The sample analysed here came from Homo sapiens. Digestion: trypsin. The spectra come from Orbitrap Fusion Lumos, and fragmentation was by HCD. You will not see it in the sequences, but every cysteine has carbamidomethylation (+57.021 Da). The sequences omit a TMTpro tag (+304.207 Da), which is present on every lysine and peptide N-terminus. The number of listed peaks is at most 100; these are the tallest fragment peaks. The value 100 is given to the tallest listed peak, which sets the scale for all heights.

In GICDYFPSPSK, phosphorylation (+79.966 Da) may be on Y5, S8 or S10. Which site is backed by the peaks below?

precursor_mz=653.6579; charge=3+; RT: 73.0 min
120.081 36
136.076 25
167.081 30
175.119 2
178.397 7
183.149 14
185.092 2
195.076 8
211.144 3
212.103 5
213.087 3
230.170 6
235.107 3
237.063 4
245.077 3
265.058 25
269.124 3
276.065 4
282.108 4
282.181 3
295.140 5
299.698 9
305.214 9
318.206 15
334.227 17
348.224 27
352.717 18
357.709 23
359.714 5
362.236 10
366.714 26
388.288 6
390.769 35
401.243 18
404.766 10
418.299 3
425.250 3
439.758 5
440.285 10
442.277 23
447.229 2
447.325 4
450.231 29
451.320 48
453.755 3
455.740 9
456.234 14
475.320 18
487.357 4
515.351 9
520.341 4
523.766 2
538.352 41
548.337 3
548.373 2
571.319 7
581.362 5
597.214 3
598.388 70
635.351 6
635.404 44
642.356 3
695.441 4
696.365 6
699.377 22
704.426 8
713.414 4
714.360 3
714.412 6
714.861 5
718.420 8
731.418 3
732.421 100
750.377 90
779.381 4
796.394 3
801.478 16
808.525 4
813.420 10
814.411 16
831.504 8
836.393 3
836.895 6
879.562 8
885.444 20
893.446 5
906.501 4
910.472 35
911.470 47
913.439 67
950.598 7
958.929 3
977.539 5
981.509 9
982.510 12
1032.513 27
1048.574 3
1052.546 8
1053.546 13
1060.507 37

y3²⁺ at 318.206, y2 at 538.352 and y3 at 635.404: consistent with S8, not with S10. When tested against y5²⁺ at 450.231, b5 at 913.439 and b6 at 1060.507, the placement at S8 holds and the placement at Y5 does not. Site = S8; peptide = GICDYFPS[Phospho]PSK.

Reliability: 0.99
Annotated peaks: 750.377 is b4, 913.439 is b5, 451.320 is y1, 635.404 is y3, 538.352 is y2, 1060.507 is b6, 120.081 is Imm-F, 450.231 is y5²⁺, 1032.513 is a6, 136.076 is Imm-Y, 885.444 is a5, 401.243 is y5-H3PO4²⁺, 475.320 is b2, 352.717 is y4-H3PO4²⁺, 801.478 is y5-H3PO4, 318.206 is y3²⁺, 362.236 is b1, 305.214 is cleaved tag, 704.426 is y4-H3PO4, 635.351 is b3, 447.325 is a2, 520.341 is y2-H2O, 523.766 is y6²⁺